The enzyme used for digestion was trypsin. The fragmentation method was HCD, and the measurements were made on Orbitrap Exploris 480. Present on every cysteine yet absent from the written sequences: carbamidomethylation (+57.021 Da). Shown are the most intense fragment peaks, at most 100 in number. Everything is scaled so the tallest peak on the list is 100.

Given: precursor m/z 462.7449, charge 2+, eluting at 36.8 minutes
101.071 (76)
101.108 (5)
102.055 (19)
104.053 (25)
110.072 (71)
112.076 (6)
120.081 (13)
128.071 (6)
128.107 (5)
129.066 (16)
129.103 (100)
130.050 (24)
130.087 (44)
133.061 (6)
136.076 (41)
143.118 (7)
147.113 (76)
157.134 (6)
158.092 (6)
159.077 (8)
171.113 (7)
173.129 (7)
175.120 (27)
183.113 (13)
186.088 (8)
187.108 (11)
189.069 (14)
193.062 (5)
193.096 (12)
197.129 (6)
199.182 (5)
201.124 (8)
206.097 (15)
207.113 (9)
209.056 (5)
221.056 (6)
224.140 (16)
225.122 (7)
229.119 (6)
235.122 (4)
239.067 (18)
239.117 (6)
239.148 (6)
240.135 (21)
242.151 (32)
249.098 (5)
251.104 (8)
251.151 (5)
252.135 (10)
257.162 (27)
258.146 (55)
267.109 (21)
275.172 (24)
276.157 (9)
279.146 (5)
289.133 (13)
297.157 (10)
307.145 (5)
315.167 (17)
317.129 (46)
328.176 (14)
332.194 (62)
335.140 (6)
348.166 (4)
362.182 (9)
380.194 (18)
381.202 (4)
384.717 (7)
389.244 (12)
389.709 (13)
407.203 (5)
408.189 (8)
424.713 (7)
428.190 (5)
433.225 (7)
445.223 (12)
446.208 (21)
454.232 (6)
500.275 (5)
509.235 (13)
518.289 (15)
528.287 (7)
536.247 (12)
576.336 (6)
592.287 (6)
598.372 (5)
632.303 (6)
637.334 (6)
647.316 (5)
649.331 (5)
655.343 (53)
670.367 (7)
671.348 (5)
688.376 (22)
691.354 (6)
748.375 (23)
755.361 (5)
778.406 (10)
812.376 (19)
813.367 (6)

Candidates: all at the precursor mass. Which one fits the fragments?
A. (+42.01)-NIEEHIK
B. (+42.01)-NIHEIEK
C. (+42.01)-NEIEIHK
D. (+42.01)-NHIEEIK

B - (+42.01)-NIHEIEK. Matching the b and y ions to the spectrum gives 4 for A, 10 for B, 2 for C and 6 for D.

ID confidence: highly likely
Annotation:
101.108,Imm-K
102.055,Imm-E
110.072,Imm-H
129.066,a1
129.103,y1-H2O
130.087,y1-NH3
147.113,y1
242.151,a2
252.135,b2-H2O
258.146,y2-H2O
276.157,y2
328.176,y5²⁺
362.182,internal IHE-H2O
380.194,internal IHE
384.717,y6²⁺
389.244,y3
407.203,b3
454.232,parent-NH3²⁺
500.275,y4-H2O
509.235,internal HEIE
518.289,y4
536.247,b4
632.303,b5-NH3
637.334,y5-H2O
649.331,b5
655.343,y5